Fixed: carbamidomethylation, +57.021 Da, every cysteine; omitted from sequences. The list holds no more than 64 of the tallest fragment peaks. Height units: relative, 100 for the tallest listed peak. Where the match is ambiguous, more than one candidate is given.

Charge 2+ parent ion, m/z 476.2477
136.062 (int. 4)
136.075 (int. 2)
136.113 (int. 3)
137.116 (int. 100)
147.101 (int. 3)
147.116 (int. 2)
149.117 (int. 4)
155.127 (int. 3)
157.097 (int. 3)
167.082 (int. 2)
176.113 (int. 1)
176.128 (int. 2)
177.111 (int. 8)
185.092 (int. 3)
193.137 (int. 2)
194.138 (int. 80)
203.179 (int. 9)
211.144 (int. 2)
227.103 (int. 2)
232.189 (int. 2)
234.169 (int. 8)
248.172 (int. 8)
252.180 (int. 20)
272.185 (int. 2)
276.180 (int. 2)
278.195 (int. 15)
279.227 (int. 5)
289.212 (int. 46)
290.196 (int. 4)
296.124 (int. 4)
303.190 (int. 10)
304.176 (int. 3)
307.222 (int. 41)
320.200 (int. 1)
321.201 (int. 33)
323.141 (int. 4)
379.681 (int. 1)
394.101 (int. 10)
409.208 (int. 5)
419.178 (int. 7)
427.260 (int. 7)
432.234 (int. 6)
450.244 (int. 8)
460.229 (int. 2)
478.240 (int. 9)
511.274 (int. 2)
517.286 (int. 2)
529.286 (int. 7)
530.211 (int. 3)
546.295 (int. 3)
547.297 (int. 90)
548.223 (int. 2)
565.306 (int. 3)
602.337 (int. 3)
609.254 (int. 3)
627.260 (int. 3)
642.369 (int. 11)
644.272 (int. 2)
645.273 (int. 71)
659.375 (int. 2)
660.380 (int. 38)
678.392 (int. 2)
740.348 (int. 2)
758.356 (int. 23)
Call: GK(+8.01)LPES(+79.97)PK(+8.01) (prob. 99%)
Modified residues: a heavy SILAC label on K2, phosphorylation on S6 and a heavy SILAC label on K8
Theoretical neutral mass: 950.4809 Da
Bond coverage: 6 of 7
From protein: Nucleolar transcription factor 1 (UBTF, P17480)
Precursor neutral mass: 950.481 Da
Fragment annotation:
137.12,y1-H2O
155.13,y1
176.13,b2-H2O
177.11,b2-NH3
194.14,b2
211.14,internal LP
227.10,internal PE
234.17,y2-H2O
252.18,y2
279.23,a3
289.21,b3-H2O
290.20,b3-NH3
307.22,b3
321.20,y3-H3PO4
323.14,y5++
379.68,y6++
394.10,internal PES(+79.97)
419.18,y3
427.26,precursor-H3PO4++
450.24,y4-H3PO4
530.21,y4-H2O
547.30,y5-H3PO4
548.22,y4
602.34,b6-H3PO4
627.26,y5-H2O
645.27,y5
660.38,y6-H3PO4
740.35,y6-H2O
758.36,y6

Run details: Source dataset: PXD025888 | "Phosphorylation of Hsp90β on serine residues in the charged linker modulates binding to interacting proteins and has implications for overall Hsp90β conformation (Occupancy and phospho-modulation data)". Taxon: Homo sapiens. Measurements were performed with Orbitrap Fusion as the instrument.